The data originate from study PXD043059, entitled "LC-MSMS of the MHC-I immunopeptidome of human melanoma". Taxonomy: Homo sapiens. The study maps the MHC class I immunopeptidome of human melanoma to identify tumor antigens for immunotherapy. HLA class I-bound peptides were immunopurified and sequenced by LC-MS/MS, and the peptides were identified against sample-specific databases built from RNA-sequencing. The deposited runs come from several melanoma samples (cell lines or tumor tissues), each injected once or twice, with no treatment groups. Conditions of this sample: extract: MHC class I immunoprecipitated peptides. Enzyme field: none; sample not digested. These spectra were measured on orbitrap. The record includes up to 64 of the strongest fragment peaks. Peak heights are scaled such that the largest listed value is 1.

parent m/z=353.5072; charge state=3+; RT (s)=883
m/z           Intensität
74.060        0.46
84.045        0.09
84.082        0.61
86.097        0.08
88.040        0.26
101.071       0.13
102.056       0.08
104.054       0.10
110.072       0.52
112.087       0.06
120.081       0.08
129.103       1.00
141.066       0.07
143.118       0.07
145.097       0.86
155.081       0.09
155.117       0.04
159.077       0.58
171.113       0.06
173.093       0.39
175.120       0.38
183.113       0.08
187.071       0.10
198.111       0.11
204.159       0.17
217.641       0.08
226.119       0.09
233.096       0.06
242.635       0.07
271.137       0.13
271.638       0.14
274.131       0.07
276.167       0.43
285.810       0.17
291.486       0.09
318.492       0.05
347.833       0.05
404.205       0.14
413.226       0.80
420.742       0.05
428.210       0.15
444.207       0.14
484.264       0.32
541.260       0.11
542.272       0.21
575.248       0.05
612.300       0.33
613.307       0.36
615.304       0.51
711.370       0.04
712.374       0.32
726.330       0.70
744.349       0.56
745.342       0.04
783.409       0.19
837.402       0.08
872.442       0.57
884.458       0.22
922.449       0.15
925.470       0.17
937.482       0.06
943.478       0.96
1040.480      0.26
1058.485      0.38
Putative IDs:
- DAKEMAHTR | 99%
Theoretical neutral mass: 1057.4975 Da | Precursor mass error: +2.2 ppm | Backbone bonds with an ion: 8 of 8 | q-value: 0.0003 | Neutral mass: 1057.500 Da | Residues the ladder does not order: none
What each peak is: 175.12 [y1+] | 276.17 [y2+] | 413.23 [y3+] | 484.26 [y4+] | 242.64 [y4++] | 615.30 [y5+] | 744.35 [y6+] | 872.44 [y7+] | 291.49 [y7+++] | 943.48 [y8+] | 187.07 [b2+] | 444.21 [b4+] | 575.25 [b5+] | 198.11 [y3-H2O++] | 726.33 [y6-H2O+] | 428.21 [y7-NH3++] | 925.47 [y8-H2O+] | 88.04 [a1+] | 159.08 [a2+] | 347.83 [p-NH3+++] | 74.06 [immonium T] | 84.05 [immonium E-H2O] | 84.08 [immonium K-NH3] | 102.06 [immonium E] | 104.05 [immonium M] | 110.07 [immonium H] | 112.09 [immonium R-NH3]